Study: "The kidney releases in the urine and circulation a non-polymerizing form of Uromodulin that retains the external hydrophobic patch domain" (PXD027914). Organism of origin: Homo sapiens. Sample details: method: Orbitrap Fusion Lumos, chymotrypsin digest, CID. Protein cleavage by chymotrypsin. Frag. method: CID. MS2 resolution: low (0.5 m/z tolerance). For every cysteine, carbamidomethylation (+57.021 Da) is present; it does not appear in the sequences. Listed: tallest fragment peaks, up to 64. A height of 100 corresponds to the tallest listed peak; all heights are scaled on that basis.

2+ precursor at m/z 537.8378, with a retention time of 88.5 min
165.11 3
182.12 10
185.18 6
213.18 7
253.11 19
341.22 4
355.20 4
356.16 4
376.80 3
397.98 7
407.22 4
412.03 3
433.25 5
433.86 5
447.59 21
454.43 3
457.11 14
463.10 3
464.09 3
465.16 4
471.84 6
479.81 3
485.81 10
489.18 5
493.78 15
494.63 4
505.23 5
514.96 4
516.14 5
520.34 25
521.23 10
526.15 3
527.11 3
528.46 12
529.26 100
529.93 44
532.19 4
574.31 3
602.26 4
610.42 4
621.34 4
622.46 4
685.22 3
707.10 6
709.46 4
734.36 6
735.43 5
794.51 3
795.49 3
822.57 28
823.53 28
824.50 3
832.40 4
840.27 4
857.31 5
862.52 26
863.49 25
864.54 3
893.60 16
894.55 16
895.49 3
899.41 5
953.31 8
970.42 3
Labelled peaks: 182.12 y1 +Y, 253.11 y2 +A, 621.34 y5 +RVL, 862.52 y8 +GAL, 213.18 b2 +LV, 341.22 b4 +GA, 454.43 b5 +L, 610.42 b6 +R, 709.46 b7 +V, 822.57 b8 +L, 893.60 b9 +A, 447.59 b9(2+), 185.18 a2, 529.26 parent-H2O(2+)
Best hit: LVGALRVLAY
Est. probability: 99%
Other possibilities: none
Chemical formula: C51H87N13O12 | Theoretical neutral mass: 1073.6597 Da | Precursor mass error: +1.2 ppm | Bond coverage: 7 of 9 | From protein: Monocyte differentiation antigen CD14 (CD14, P08571) | Protein's organism: Homo sapiens